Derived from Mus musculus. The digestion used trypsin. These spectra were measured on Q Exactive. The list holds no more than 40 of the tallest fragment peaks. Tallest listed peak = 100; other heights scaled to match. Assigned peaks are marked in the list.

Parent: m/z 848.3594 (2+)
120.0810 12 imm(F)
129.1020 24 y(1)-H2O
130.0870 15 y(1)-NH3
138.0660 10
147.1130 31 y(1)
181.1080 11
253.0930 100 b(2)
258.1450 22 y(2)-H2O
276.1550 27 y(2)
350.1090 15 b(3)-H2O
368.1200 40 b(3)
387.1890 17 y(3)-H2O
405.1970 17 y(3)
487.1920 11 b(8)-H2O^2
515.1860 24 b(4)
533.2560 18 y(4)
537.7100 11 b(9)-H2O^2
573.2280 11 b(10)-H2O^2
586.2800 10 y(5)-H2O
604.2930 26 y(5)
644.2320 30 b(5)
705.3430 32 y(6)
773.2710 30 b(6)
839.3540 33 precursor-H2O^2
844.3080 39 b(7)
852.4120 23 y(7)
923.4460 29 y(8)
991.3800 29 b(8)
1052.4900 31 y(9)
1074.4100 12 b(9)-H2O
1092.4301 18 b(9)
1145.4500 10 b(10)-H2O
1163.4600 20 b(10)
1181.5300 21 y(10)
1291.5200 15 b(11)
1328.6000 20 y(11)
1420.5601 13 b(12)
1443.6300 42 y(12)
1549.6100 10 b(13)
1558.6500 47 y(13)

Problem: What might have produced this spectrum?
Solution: HDDFEEAFTAQEEK
Assignment confidence: high

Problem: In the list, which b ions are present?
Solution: b2, b3, b4, b5, b6, b7, b8, b9, b10, b11, b12 and b13.

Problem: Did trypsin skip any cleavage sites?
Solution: Missed cleavages: none.

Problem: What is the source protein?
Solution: Spectrin alpha chain, erythrocytic 1 (Spta1, P08032), residues 516 to 529.

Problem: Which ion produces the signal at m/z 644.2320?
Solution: That peak, m/z 644.2320, is b(5): the first 5 residues (HDDFE), charge 1+.